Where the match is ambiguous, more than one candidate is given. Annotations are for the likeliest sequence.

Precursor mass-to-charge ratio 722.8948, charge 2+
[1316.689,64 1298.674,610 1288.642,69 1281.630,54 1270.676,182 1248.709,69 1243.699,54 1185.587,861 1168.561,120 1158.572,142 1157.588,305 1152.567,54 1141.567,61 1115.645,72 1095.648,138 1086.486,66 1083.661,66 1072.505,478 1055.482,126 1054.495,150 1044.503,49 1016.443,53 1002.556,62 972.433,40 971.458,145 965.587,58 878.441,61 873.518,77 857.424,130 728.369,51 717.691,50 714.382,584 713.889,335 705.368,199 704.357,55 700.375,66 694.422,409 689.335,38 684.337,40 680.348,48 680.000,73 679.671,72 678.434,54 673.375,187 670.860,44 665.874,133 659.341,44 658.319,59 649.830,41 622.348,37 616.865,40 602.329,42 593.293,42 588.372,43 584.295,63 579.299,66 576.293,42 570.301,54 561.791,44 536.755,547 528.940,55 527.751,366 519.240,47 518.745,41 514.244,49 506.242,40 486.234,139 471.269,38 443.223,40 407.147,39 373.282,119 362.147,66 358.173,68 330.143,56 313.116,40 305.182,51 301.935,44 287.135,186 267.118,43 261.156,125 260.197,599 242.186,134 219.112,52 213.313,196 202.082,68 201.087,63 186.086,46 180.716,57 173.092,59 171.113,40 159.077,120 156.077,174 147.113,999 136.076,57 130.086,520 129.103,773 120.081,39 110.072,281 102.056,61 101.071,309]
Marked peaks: 147.113 (y1); 260.197 (y2); 373.282 (y3); 588.372 (y5); 873.518 (y7); 1002.556 (y8); 1115.645 (y9); 1243.699 (y10); 622.348 (y10²⁺); 665.874 (y11²⁺); 202.082 (b2); 330.143 (b3); 443.223 (b4); 728.369 (b6); 857.424 (b7); 971.458 (b8); 486.234 (b8²⁺); 1072.505 (b9); 536.755 (b9²⁺); 1185.587 (b10); 593.293 (b10²⁺); 1298.674 (b11); 649.830 (b11²⁺); 129.103 (y1-H2O); 130.086 (y1-NH3); 242.186 (y2-H2O); 313.116 (b3-NH3); 1054.495 (b9-H2O); 1055.482 (b9-NH3); 527.751 (b9-H2O²⁺); 1168.561 (b10-NH3); 584.295 (b10-H2O²⁺); 1281.630 (b11-NH3); 700.375 (a6); 1044.503 (a9); 1157.588 (a10); 1270.676 (a11); 713.889 (parent-H2O²⁺); 714.382 (parent-NH3²⁺); 101.071 (immonium Q); 102.056 (immonium E)
Proposed peptide: NSQLERENTLLK (confident)
Mods: none; Elemental formula: C60H105N19O22; Precursor error: +4.8 ppm; Cleavages seen: 11 of 11; Protein match: TSC22 domain family protein 3 (Tsc22d3, Q9Z2S7); Protein's organism: Mus musculus; Observed mass: 1443.775 Da

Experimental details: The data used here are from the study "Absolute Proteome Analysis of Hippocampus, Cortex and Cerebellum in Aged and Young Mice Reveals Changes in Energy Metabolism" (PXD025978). The sample is from Mus musculus. Experimental condition: strain: C57BL/10J; extract: SDS lysate, MED FASP LysC and trypsin digest. Proteins were subjected to digestion with trypsin. The mass spectrometer used was Q Exactive HF, with HCD as the fragmentation method.